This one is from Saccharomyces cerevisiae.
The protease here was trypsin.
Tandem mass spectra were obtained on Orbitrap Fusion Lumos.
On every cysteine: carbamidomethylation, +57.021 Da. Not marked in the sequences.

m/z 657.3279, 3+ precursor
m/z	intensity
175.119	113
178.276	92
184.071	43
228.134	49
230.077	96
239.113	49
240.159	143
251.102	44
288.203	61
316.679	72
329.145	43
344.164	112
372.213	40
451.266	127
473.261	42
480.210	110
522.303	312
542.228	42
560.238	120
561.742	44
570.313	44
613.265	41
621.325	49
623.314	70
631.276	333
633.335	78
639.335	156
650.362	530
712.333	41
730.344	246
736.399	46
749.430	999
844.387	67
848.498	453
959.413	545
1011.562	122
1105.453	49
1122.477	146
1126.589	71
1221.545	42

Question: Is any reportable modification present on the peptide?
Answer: Reportable modification: yes; oxidation on M3.

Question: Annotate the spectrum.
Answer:
- y1 +R, 175.12
- y2 +I, 288.20
- y3 +Y, 451.27
- y4 +A, 522.30
- y5 +Q, 650.36
- y6 +V, 749.43
- y7 +V, 848.50
- y8 +Y, 1011.56
- y9 +D, 1126.59
- b3 +PVM[+15.9949], 344.16
- b5 +SE, 560.24
- b6 +A, 631.28
- b7 +V, 730.34
- b8 +N, 844.39
- b9 +D, 959.41
- b10 +Y, 1122.48
- b11 +V, 1221.55
- y5-NH3, 633.34
- b5-H2O, 542.23
- b6-H2O, 613.27
- b7-H2O, 712.33
- b10-NH3, 1105.45
- VQ internal, 228.13
- ND internal, 230.08
- VND internal, 329.15

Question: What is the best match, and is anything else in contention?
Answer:
1. PVM[+15.9949]SEAVNDYVVQAYIR (strong, 95%)

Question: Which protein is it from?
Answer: DNA replication licensing factor MCM7 (MCM7, P38132), residues 650 to 666.

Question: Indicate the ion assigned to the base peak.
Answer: The peak at m/z 749.430 comes from y6, that is, the last 6 residues (VQAYIR), charge 1+.

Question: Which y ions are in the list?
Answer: y1, y2, y3, y4, y5, y6, y7, y8 and y9.

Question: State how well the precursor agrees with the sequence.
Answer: From the calculated m/z, 657.3278, an error of +0.2 ppm follows.